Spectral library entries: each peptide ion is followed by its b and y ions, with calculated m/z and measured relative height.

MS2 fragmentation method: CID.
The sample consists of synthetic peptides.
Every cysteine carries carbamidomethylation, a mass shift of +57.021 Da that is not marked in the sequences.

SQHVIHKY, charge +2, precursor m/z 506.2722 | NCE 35
'182.081','16' y1+
'216.098','13' b2+
'280.663','1' y4++
'310.176','19' y2+
'330.197','1' y5++
'351.688','2' b6++
'353.157','6' b3+
'398.727','40' y6++
'415.735','100' b7++
'447.235','21' y3+
'452.225','16' b4+
'462.756','7' y7++
'560.319','8' y4+
'565.309','16' b5+
'659.388','16' y5+
'702.368','39' b6+
'796.446','22' y6+
'830.463','7' b7+

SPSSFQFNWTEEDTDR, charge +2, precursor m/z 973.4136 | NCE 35
'272.124','1' b3+
'290.146','1' y2+
'359.156','3' b4+
'391.194','16' y3+
'506.221','28' y4+
'506.225','28' b5+
'526.220','1' y8++
'583.241','2' y9++
'634.283','18' b6+
'635.263','34' y5+
'656.776','1' y10++
'720.805','5' y11++
'764.306','51' y6+
'781.352','18' b7+
'794.339','5' y12++
'837.855','5' y13++
'865.353','91' y7+
'881.371','12' y14++
'895.394','16' b8+
'929.898','15' y15++
'1051.433','71' y8+
'1081.474','16' b9+
'1165.476','100' y9+
'1182.521','6' b10+
'1311.564','11' b11+
'1312.544','99' y10+
'1440.603','55' y11+
'1440.607','55' b12+
'1555.634','9' b13+
'1587.671','18' y12+
'1656.681','2' b14+
'1674.703','10' y13+
'1761.735','6' y14+
'1771.708','8' b15+

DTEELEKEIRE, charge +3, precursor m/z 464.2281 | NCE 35
'148.060','1' y1+
'209.126','1' y3++
'217.082','13' b2+
'273.648','1' y4++
'304.162','3' y2+
'337.695','10' y5++
'346.124','1' b3+
'402.217','7' y6++
'417.246','10' y3+
'423.198','4' b7++
'458.759','45' y7++
'475.167','1' b4+
'487.719','2' b8++
'523.280','27' y8++
'544.261','1' b9++
'546.288','12' y4+
'587.801','100' y9++
'588.251','95' b5+
'622.312','4' b10++
'638.325','4' y10++
'674.383','1' y5+
'717.294','2' b6+
'803.426','1' y6+
'845.389','1' b7+
'916.510','1' y7+
'974.431','1' b8+